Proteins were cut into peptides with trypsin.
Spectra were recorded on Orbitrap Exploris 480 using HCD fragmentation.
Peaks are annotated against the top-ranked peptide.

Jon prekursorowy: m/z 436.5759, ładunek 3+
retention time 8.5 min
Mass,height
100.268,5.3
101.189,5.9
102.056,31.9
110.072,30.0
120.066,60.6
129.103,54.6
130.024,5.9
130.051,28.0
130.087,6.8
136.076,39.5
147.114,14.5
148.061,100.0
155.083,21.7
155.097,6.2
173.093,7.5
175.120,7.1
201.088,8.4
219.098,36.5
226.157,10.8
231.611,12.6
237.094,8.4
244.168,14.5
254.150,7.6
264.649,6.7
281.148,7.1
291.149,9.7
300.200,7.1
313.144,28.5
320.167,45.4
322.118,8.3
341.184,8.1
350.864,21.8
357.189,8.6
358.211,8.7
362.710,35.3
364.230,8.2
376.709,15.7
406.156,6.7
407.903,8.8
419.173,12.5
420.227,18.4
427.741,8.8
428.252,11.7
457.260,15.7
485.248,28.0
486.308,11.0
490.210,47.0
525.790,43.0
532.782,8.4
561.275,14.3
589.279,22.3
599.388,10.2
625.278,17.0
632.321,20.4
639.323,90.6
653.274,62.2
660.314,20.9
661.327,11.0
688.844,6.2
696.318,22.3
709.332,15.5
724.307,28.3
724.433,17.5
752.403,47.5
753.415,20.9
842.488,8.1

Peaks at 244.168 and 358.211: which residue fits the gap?
Subtraction gives 114.043, which matches the residue mass of asparagine (N) (114.043).

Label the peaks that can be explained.
147.11 y1, 244.17 y2, 358.21 y3, 486.31 y4, 599.39 y5, 300.20 y5(2+), 364.23 y7(2+), 842.49 y8, 457.26 y9(2+), 525.79 y10(2+), 350.86 y10(3+), 709.33 b8, 532.78 b11(2+), 129.10 y1-H2O, 130.09 y1-NH3, 226.16 y2-H2O, 341.18 y3-NH3, 110.07 immonium H

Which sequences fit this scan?
1. SGIHADGALKNPK	99%